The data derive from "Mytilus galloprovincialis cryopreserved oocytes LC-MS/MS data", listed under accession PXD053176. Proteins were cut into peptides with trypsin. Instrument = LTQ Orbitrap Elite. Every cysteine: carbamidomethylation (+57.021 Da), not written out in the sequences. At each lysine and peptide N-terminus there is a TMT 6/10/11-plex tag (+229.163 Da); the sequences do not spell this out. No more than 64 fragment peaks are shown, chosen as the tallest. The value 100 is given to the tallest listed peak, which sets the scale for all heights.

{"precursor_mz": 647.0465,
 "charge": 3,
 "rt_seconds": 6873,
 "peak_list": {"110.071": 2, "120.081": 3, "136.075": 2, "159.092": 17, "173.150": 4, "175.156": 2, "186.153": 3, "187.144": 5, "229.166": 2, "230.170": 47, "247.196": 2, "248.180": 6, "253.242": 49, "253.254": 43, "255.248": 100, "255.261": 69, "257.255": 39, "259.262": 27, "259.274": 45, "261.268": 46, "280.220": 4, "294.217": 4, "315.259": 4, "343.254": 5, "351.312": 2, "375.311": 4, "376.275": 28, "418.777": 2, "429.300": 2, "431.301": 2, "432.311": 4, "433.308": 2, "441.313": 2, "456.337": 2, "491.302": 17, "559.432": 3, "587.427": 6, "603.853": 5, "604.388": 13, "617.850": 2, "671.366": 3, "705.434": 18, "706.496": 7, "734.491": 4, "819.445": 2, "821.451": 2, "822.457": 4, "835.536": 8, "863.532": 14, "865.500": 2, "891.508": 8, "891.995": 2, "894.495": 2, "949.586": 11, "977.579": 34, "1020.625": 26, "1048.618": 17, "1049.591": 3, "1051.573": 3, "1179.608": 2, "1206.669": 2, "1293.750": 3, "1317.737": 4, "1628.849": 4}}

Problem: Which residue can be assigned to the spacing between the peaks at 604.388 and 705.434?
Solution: Spacing 101.046 -> threonine (T), residue mass 101.048.

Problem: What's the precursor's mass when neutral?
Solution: Neutral mass = 3 × (m/z − 1.00728) = 1938.118 Da.

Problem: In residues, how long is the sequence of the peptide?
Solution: Residues: 10.

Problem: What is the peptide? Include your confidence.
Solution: KFENAWTIDK
Est. probability: 0.99

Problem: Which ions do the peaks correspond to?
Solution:
376.275  y1
491.302  y2
604.388  y3
705.434  y4
891.508  y5
587.427  b1
294.217  b1^2
734.491  b2
863.532  b3
977.579  b4
1048.618  b5
617.850  b6^2
1317.737  b7-H2O
559.432  a1
706.496  a2
835.536  a3
949.586  a4
1020.625  a5
120.081  imm(F)
159.092  imm(W)
230.170  whole tag

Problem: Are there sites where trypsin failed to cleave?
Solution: Missed cleavage count: 1; located after K1.

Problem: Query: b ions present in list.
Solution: b1, b2, b3, b4, b5 and b6.

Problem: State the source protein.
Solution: alpha-L-fucosidase (MGAL_10B077546, A0A8B6C5K4), residues 276 to 285; the same sequence is also encoded elsewhere (other genes: 1).